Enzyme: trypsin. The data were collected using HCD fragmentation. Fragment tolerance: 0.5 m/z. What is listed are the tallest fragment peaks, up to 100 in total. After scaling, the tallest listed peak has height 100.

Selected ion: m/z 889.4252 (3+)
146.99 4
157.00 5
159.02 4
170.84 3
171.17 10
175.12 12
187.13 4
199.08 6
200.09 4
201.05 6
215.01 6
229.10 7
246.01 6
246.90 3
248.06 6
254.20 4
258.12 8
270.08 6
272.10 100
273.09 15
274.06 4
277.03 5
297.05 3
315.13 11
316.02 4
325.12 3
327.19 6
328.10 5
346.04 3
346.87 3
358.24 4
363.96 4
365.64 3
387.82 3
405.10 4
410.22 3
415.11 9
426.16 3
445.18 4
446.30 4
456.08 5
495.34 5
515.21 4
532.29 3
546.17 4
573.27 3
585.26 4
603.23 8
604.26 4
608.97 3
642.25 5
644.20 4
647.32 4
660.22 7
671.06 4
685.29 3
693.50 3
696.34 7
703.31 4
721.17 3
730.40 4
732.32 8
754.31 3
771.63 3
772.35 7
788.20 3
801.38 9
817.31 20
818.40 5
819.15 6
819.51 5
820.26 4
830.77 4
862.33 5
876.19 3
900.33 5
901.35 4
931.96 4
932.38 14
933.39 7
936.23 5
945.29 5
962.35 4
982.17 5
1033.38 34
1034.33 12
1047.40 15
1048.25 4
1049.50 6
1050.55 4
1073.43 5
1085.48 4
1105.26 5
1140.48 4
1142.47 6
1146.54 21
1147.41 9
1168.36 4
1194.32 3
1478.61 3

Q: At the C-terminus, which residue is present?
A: R (arginine).

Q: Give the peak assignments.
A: 171.17: a(2); 175.12: y(1); 199.08: b(2); 272.10: y(2); 327.19: b(3); 603.23: b(5); 604.26: b(5)+i; 730.40: y(6); 732.32: b(6); 801.38: b(7)-H2O or y(14)-H2O^2; 817.31: y(7); 818.40: y(7)+i; 932.38: y(8); 933.39: y(8)+i; 1033.38: y(9); 1034.33: y(9)+i; 1047.40: b(9); 1048.25: b(9)+i; 1140.48: b(20)^2; 1142.47: b(10)-H2O; 1146.54: y(10); 1147.41: y(10)+i

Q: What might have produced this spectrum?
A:
  VVQEFESVELSC[Carbamidomethyl]IITDSQTNDPR [0.99]

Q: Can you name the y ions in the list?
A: y1, y2, y6, y7, y8, y9 and y10.

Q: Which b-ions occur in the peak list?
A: b2, b3, b5, b6, b9 and b20.

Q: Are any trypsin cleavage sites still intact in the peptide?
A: None.